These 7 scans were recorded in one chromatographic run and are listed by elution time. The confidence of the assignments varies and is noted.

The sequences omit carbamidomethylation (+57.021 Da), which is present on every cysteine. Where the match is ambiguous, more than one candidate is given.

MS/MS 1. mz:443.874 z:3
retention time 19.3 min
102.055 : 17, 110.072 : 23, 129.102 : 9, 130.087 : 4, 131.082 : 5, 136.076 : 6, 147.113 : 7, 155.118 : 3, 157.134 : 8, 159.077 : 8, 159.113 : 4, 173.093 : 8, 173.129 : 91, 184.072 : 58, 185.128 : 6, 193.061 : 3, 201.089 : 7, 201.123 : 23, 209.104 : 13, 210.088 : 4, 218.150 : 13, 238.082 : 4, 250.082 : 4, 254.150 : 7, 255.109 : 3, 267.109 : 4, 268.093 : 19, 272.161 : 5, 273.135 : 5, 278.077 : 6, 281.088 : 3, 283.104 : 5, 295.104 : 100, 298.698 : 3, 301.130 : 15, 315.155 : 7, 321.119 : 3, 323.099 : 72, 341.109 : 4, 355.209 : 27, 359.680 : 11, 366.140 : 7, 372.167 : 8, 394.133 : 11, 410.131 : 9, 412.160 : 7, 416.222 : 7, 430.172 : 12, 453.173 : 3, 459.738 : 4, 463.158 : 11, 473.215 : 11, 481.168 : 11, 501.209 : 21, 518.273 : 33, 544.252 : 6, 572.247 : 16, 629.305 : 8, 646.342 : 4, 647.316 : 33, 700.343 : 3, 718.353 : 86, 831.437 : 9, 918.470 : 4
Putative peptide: ED(-h2o)GGASLAEYHAK (70%) / E(-h2o)DGGASLAEYHAK (15%) / another sequence or form (15%)
Positional isomers that this scan does not fully resolve.
Fragment matches, taking the likeliest candidate:
102.055 : 17 [a1], 110.072 : 23 [imm H], 129.102 : 9 [y1-H2O], 130.087 : 4 [y1-NH3], 131.082 : 5 [int(AS-CO)], 136.076 : 6 [imm Y], 147.113 : 7 [y1], 155.118 : 3 [?], 157.134 : 8 [int(LA-CO)], 159.077 : 8 [int(AS)], 159.113 : 4 [?], 173.093 : 8 [int(AE-CO)], 173.129 : 91 [?], 184.072 : 58 [?], 185.128 : 6 [int(LA)], 193.061 : 3 [?], 201.089 : 7 [int(AE)], 201.123 : 23 [y2-NH3], 209.104 : 13 [int(HA)], 210.088 : 4 [?], 218.150 : 13 [y2], 238.082 : 4 [?], 250.082 : 4 [?], 254.150 : 7 [int(ASL-H2O)], 255.109 : 3 [?], 267.109 : 4 [?], 268.093 : 19 [?], 272.161 : 5 [int(ASL)], 273.135 : 5 [int(YH-CO)], 278.077 : 6 [?], 281.088 : 3 [?], 283.104 : 5 [int(D(-h2o)GGA)], 295.104 : 100 [?], 298.698 : 3 [?], 301.130 : 15 [int(YH)], 315.155 : 7 [y5-H2O 2+], 321.119 : 3 [?], 323.099 : 72 [b4-H2O], 341.109 : 4 [b4], 355.209 : 27 [y3], 359.680 : 11 [y6 2+], 366.140 : 7 [?], 372.167 : 8 [int(YHA)], 394.133 : 11 [b5-H2O], 410.131 : 9 [?], 412.160 : 7 [int(EYH-H2O)], 416.222 : 7 [y7 2+], 430.172 : 12 [int(EYH)], 453.173 : 3 [?], 459.738 : 4 [y8 2+], 463.158 : 11 [?], 473.215 : 11 [?], 481.168 : 11 [b6-H2O], 501.209 : 21 [int(AEYH)], 518.273 : 33 [y4], 544.252 : 6 [?], 572.247 : 16 [?], 629.305 : 8 [y5-H2O], 646.342 : 4 [?], 647.316 : 33 [y5], 700.343 : 3 [y6-H2O], 718.353 : 86 [y6], 831.437 : 9 [y7], 918.470 : 4 [y8]

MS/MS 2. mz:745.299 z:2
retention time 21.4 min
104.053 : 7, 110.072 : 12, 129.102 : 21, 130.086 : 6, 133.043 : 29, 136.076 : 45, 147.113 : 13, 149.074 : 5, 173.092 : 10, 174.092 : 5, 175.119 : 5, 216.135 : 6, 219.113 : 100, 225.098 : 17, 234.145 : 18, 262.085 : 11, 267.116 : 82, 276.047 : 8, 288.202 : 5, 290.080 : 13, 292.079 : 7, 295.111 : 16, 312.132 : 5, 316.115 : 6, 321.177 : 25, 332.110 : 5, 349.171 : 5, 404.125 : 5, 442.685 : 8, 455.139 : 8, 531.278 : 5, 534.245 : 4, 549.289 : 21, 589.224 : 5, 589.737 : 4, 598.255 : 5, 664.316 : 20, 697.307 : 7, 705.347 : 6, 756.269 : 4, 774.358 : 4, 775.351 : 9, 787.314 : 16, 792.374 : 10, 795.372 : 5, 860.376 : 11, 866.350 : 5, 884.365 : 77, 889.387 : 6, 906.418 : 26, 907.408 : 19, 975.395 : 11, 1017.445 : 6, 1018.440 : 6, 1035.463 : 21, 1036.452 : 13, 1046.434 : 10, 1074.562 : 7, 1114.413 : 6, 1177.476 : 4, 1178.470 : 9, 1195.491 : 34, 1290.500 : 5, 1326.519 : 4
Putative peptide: YMCENQDS(fo)ISSK (60%) / YMCENQDSIS(fo)SK (25%)
Positional isomers that this scan does not fully resolve.
Fragment matches, taking the likeliest candidate:
104.053 : 7 [imm M], 110.072 : 12 [?], 129.102 : 21 [y1-H2O], 130.086 : 6 [y1-NH3], 133.043 : 29 [imm C(cam)], 136.076 : 45 [imm Y], 147.113 : 13 [y1], 149.074 : 5 [?], 173.092 : 10 [?], 174.092 : 5 [?], 175.119 : 5 [?], 216.135 : 6 [y2-H2O], 219.113 : 100 [?], 225.098 : 17 [?], 234.145 : 18 [y2], 262.085 : 11 [int(CE-CO)], 267.116 : 82 [a2], 276.047 : 8 [?], 288.202 : 5 [?], 290.080 : 13 [int(CE)], 292.079 : 7 [int(MC)], 295.111 : 16 [b2], 312.132 : 5 [?], 316.115 : 6 [?], 321.177 : 25 [y3], 332.110 : 5 [?], 349.171 : 5 [?], 404.125 : 5 [int(CEN)], 442.685 : 8 [?], 455.139 : 8 [b3], 531.278 : 5 [y5-H2O], 534.245 : 4 [?], 549.289 : 21 [y5], 589.224 : 5 [?], 589.737 : 4 [y10-NH3 2+], 598.255 : 5 [?], 664.316 : 20 [y6], 697.307 : 7 [?], 705.347 : 6 [?], 756.269 : 4 [?], 774.358 : 4 [y7-H2O], 775.351 : 9 [y7-NH3], 787.314 : 16 [?], 792.374 : 10 [y7], 795.372 : 5 [?], 860.376 : 11 [?], 866.350 : 5 [?], 884.365 : 77 [?], 889.387 : 6 [y8-NH3], 906.418 : 26 [y8], 907.408 : 19 [?], 975.395 : 11 [?], 1017.445 : 6 [y9-H2O], 1018.440 : 6 [y9-NH3], 1035.463 : 21 [y9], 1036.452 : 13 [?], 1046.434 : 10 [?], 1074.562 : 7 [?], 1114.413 : 6 [?], 1177.476 : 4 [y10-H2O], 1178.470 : 9 [y10-NH3], 1195.491 : 34 [y10], 1290.500 : 5 [?], 1326.519 : 4 [y11]

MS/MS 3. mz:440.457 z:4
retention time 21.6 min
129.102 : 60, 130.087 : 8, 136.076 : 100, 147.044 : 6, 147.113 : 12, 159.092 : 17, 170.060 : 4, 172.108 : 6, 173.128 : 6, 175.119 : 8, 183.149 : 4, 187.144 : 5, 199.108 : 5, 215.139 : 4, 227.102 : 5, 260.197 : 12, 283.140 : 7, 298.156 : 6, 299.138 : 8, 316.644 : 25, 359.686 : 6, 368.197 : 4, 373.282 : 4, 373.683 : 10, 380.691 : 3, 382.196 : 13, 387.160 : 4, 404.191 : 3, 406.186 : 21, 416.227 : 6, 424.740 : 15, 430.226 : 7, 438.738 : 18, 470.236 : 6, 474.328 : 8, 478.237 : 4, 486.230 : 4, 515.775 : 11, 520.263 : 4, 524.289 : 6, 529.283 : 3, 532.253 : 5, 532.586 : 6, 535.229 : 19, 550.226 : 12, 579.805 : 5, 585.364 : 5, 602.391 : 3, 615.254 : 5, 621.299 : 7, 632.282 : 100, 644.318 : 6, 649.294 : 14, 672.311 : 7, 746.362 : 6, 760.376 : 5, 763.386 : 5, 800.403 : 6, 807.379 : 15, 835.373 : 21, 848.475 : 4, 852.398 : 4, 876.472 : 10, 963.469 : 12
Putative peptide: YYDRDVWKPEACR with an M+1 precursor (99%)
Molecular formula: C78H112N22O23S
Fragment matches:
129.102 : 60 [?], 130.087 : 8 [?], 136.076 : 100 [imm Y], 147.044 : 6 [?], 147.113 : 12 [?], 159.092 : 17 [imm W], 170.060 : 4 [?], 172.108 : 6 [?], 173.128 : 6 [?], 175.119 : 8 [y1], 183.149 : 4 [?], 187.144 : 5 [?], 199.108 : 5 [int(PE-CO)], 215.139 : 4 [?], 227.102 : 5 [int(PE)], 260.197 : 12 [?], 283.140 : 7 [?], 298.156 : 6 [?], 299.138 : 8 [a2], 316.644 : 25 [y5 2+], 359.686 : 6 [?], 368.197 : 4 [?], 373.282 : 4 [?], 373.683 : 10 [?], 380.691 : 3 [y6 2+], 382.196 : 13 [?], 387.160 : 4 [int(DRD)], 404.191 : 3 [?], 406.186 : 21 [y3], 416.227 : 6 [?], 424.740 : 15 [?], 430.226 : 7 [?], 438.738 : 18 [?], 470.236 : 6 [?], 474.328 : 8 [?], 478.237 : 4 [?], 486.230 : 4 [int(DRDV)], 515.775 : 11 [?], 520.263 : 4 [?], 524.289 : 6 [?], 529.283 : 3 [?], 532.253 : 5 [y12 3+], 532.586 : 6 [y12 3+ 13C], 535.229 : 19 [y4], 550.226 : 12 [int(YDRD)], 579.805 : 5 [?], 585.364 : 5 [?], 602.391 : 3 [?], 615.254 : 5 [y5-NH3], 621.299 : 7 [?], 632.282 : 100 [y5], 644.318 : 6 [?], 649.294 : 14 [?], 672.311 : 7 [?], 746.362 : 6 [?], 760.376 : 5 [y6], 763.386 : 5 [?], 800.403 : 6 [?], 807.379 : 15 [?], 835.373 : 21 [?], 848.475 : 4 [?], 852.398 : 4 [?], 876.472 : 10 [?], 963.469 : 12 [?]

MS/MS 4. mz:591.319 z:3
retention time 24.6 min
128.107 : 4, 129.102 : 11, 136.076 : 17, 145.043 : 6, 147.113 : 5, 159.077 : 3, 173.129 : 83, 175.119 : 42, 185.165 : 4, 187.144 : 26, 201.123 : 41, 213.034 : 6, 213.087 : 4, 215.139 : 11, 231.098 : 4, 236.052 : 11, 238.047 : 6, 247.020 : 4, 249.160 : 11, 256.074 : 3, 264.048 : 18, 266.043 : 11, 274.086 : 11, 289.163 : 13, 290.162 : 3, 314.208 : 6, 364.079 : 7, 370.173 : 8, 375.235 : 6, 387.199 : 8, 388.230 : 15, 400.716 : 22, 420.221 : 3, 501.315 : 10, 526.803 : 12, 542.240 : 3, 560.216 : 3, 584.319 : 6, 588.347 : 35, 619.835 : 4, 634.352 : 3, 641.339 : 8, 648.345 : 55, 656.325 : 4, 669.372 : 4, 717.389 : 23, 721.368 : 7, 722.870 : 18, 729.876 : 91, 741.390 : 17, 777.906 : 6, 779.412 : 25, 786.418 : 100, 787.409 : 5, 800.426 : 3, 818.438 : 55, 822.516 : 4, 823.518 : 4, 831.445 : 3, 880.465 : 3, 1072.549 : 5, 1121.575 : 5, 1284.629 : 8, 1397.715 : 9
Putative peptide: TVIYGNLNRPSGIPDR (40%) / another sequence or form (60%)
Fragment matches:
128.107 : 4 [?], 129.102 : 11 [?], 136.076 : 17 [imm Y], 145.043 : 6 [?], 147.113 : 5 [?], 159.077 : 3 [?], 173.129 : 83 [a2], 175.119 : 42 [y1], 185.165 : 4 [?], 187.144 : 26 [?], 201.123 : 41 [b2], 213.034 : 6 [?], 213.087 : 4 [int(PD)], 215.139 : 11 [?], 231.098 : 4 [?], 236.052 : 11 [?], 238.047 : 6 [?], 247.020 : 4 [?], 249.160 : 11 [?], 256.074 : 3 [?], 264.048 : 18 [?], 266.043 : 11 [?], 274.086 : 11 [?], 289.163 : 13 [?], 290.162 : 3 [?], 314.208 : 6 [b3], 364.079 : 7 [?], 370.173 : 8 [y3-NH3], 375.235 : 6 [?], 387.199 : 8 [y3], 388.230 : 15 [?], 400.716 : 22 [?], 420.221 : 3 [?], 501.315 : 10 [?], 526.803 : 12 [?], 542.240 : 3 [?], 560.216 : 3 [?], 584.319 : 6 [?], 588.347 : 35 [?], 619.835 : 4 [y11 2+], 634.352 : 3 [?], 641.339 : 8 [?], 648.345 : 55 [?], 656.325 : 4 [?], 669.372 : 4 [?], 717.389 : 23 [?], 721.368 : 7 [y13-NH3 2+], 722.870 : 18 [?], 729.876 : 91 [y13 2+], 741.390 : 17 [y7], 777.906 : 6 [y14-NH3 2+], 779.412 : 25 [?], 786.418 : 100 [y14 2+], 787.409 : 5 [?], 800.426 : 3 [?], 818.438 : 55 [?], 822.516 : 4 [?], 823.518 : 4 [?], 831.445 : 3 [?], 880.465 : 3 [y8-NH3], 1072.549 : 5 [?], 1121.575 : 5 [?], 1284.629 : 8 [?], 1397.715 : 9 [?]

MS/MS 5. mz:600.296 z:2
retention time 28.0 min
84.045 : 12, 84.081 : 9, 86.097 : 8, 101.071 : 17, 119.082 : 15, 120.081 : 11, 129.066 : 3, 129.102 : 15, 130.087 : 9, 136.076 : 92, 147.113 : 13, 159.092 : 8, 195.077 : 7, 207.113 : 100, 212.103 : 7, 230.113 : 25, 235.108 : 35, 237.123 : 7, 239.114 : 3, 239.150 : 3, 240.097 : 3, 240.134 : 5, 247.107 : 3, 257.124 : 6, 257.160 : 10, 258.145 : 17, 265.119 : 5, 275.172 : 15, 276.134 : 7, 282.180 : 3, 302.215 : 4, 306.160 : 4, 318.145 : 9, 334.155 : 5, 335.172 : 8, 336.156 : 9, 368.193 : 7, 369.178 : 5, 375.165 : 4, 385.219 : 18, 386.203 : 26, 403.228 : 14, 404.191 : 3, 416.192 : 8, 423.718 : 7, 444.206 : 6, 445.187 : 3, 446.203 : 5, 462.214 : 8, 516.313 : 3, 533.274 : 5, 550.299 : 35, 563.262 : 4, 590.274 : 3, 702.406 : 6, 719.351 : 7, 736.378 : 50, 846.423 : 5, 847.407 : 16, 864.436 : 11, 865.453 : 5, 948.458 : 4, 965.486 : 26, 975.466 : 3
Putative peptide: AYTQWFQQK (75%) / another sequence or form (25%)
Fragment matches:
84.045 : 12 [imm Q-NH3], 84.081 : 9 [imm K-NH3], 86.097 : 8 [?], 101.071 : 17 [imm Q], 119.082 : 15 [?], 120.081 : 11 [imm F], 129.066 : 3 [?], 129.102 : 15 [y1-H2O], 130.087 : 9 [y1-NH3], 136.076 : 92 [imm Y], 147.113 : 13 [y1], 159.092 : 8 [imm W], 195.077 : 7 [?], 207.113 : 100 [a2], 212.103 : 7 [int(TQ-H2O)], 230.113 : 25 [int(TQ)], 235.108 : 35 [b2], 237.123 : 7 [int(YT-CO)], 239.114 : 3 [?], 239.150 : 3 [?], 240.097 : 3 [?], 240.134 : 5 [?], 247.107 : 3 [int(YT-H2O)], 257.124 : 6 [int(QQ)], 257.160 : 10 [y2-H2O], 258.145 : 17 [y2-NH3], 265.119 : 5 [int(YT)], 275.172 : 15 [y2], 276.134 : 7 [int(FQ)], 282.180 : 3 [?], 302.215 : 4 [?], 306.160 : 4 [int(WF-CO)], 318.145 : 9 [b3-H2O], 334.155 : 5 [int(WF)], 335.172 : 8 [?], 336.156 : 9 [b3], 368.193 : 7 [?], 369.178 : 5 [?], 375.165 : 4 [?], 385.219 : 18 [y3-H2O], 386.203 : 26 [y3-NH3], 403.228 : 14 [y3], 404.191 : 3 [int(FQQ)], 416.192 : 8 [int(TQW)], 423.718 : 7 [?], 444.206 : 6 [?], 445.187 : 3 [?], 446.203 : 5 [b4-H2O], 462.214 : 8 [int(QWF)], 516.313 : 3 [?], 533.274 : 5 [y4-NH3], 550.299 : 35 [y4], 563.262 : 4 [int(TQWF)], 590.274 : 3 [int(QWFQ)], 702.406 : 6 [?], 719.351 : 7 [y5-NH3], 736.378 : 50 [y5], 846.423 : 5 [?], 847.407 : 16 [y6-NH3], 864.436 : 11 [y6], 865.453 : 5 [?], 948.458 : 4 [y7-NH3], 965.486 : 26 [y7], 975.466 : 3 [?]

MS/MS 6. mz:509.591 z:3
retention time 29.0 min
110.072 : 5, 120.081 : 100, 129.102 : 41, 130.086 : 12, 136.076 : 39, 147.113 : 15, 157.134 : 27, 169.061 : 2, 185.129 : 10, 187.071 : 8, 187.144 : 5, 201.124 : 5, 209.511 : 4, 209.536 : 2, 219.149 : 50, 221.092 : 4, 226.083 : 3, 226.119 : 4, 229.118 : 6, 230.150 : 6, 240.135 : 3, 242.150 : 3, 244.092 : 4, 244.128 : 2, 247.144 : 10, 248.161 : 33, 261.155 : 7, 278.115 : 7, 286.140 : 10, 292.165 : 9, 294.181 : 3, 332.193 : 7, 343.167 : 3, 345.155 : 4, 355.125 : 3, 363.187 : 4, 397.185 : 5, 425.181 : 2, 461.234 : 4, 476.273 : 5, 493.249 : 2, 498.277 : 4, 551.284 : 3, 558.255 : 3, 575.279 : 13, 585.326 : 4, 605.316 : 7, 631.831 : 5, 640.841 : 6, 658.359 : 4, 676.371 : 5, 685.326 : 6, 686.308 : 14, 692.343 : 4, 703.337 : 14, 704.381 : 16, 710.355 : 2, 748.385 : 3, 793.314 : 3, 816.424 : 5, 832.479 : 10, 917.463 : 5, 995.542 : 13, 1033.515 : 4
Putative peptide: ALYGGFTIQNEANK with an M+1 precursor (90%)
Molecular formula: C68H104N18O22
Fragment matches:
110.072 : 5 [?], 120.081 : 100 [imm F], 129.102 : 41 [y1-H2O], 130.086 : 12 [y1-NH3], 136.076 : 39 [imm Y], 147.113 : 15 [y1], 157.134 : 27 [a2], 169.061 : 2 [?], 185.129 : 10 [b2], 187.071 : 8 [?], 187.144 : 5 [?], 201.124 : 5 [?], 209.511 : 4 [?], 209.536 : 2 [?], 219.149 : 50 [?], 221.092 : 4 [int(YG)], 226.083 : 3 [int(NE-H2O)], 226.119 : 4 [?], 229.118 : 6 [?], 230.150 : 6 [?], 240.135 : 3 [?], 242.150 : 3 [int(IQ)], 244.092 : 4 [int(NE)], 244.128 : 2 [y2-NH3], 247.144 : 10 [?], 248.161 : 33 [?], 261.155 : 7 [y2], 278.115 : 7 [int(YGG)], 286.140 : 10 [?], 292.165 : 9 [?], 294.181 : 3 [?], 332.193 : 7 [y3], 343.167 : 3 [y6-H2O 2+], 345.155 : 4 [?], 355.125 : 3 [?], 363.187 : 4 [?], 397.185 : 5 [?], 425.181 : 2 [int(YGGF)], 461.234 : 4 [y4], 476.273 : 5 [?], 493.249 : 2 [?], 498.277 : 4 [?], 551.284 : 3 [?], 558.255 : 3 [y5-NH3], 575.279 : 13 [y5], 585.326 : 4 [?], 605.316 : 7 [?], 631.831 : 5 [?], 640.841 : 6 [?], 658.359 : 4 [?], 676.371 : 5 [?], 685.326 : 6 [y6-H2O], 686.308 : 14 [y6-NH3], 692.343 : 4 [b7-H2O], 703.337 : 14 [y6], 704.381 : 16 [?], 710.355 : 2 [b7], 748.385 : 3 [?], 793.314 : 3 [?], 816.424 : 5 [y7], 832.479 : 10 [?], 917.463 : 5 [y8], 995.542 : 13 [?], 1033.515 : 4 [?]

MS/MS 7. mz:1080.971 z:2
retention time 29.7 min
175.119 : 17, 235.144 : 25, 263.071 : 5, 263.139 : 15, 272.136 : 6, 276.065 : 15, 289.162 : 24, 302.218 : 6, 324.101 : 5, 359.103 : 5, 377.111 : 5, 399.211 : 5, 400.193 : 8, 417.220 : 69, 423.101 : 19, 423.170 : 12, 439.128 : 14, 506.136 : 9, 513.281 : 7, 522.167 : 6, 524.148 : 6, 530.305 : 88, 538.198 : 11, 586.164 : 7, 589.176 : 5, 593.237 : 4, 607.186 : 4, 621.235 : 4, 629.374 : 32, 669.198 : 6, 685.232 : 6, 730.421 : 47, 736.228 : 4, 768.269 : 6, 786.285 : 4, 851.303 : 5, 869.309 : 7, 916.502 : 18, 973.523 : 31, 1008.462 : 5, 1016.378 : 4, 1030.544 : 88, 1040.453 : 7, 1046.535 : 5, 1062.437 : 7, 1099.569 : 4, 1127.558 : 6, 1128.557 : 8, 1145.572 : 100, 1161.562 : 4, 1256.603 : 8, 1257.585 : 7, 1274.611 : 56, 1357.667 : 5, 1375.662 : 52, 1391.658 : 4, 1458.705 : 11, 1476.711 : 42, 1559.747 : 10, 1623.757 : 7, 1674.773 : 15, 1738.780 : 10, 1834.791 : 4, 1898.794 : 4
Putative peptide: VYCDM(ox)TTEN(deam)GGWTVIQNR (99%)
Molecular formula: C90H137N25O33S2
Fragment matches:
175.119 : 17 [y1], 235.144 : 25 [a2], 263.071 : 5 [int(DM(ox))], 263.139 : 15 [b2], 272.136 : 6 [y2-NH3], 276.065 : 15 [int(CD)], 289.162 : 24 [y2], 302.218 : 6 [?], 324.101 : 5 [int(YC)], 359.103 : 5 [?], 377.111 : 5 [?], 399.211 : 5 [y3-H2O], 400.193 : 8 [y3-NH3], 417.220 : 69 [y3], 423.101 : 19 [int(CDM(ox))], 423.170 : 12 [b3], 439.128 : 14 [int(YCD)], 506.136 : 9 [?], 513.281 : 7 [y4-NH3], 522.167 : 6 [?], 524.148 : 6 [int(CDM(ox)T)], 530.305 : 88 [y4], 538.198 : 11 [b4], 586.164 : 7 [int(YCDM(ox))], 589.176 : 5 [?], 593.237 : 4 [?], 607.186 : 4 [?], 621.235 : 4 [b5-CH4SO], 629.374 : 32 [y5], 669.198 : 6 [?], 685.232 : 6 [b5], 730.421 : 47 [y6], 736.228 : 4 [?], 768.269 : 6 [b6-H2O], 786.285 : 4 [b6], 851.303 : 5 [?], 869.309 : 7 [?], 916.502 : 18 [y7], 973.523 : 31 [y8], 1008.462 : 5 [?], 1016.378 : 4 [b8], 1030.544 : 88 [y9], 1040.453 : 7 [?], 1046.535 : 5 [?], 1062.437 : 7 [?], 1099.569 : 4 [?], 1127.558 : 6 [y10-H2O], 1128.557 : 8 [?], 1145.572 : 100 [y10], 1161.562 : 4 [?], 1256.603 : 8 [y11-H2O], 1257.585 : 7 [y11-NH3], 1274.611 : 56 [y11], 1357.667 : 5 [?], 1375.662 : 52 [y12], 1391.658 : 4 [?], 1458.705 : 11 [y13-H2O], 1476.711 : 42 [y13], 1559.747 : 10 [y14-CH4SO], 1623.757 : 7 [y14], 1674.773 : 15 [y15-CH4SO], 1738.780 : 10 [y15], 1834.791 : 4 [?], 1898.794 : 4 [y16]

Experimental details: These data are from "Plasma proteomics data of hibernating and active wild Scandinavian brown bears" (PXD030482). The sample was taken from Ursus arctos arctos. Sample conditions: material: blood plasma (EDTA); extract: 50K MWCO filter permeate. Peptides were produced with trypsin as the protease. Instrument = Q Exactive HF; fragmentation = HCD.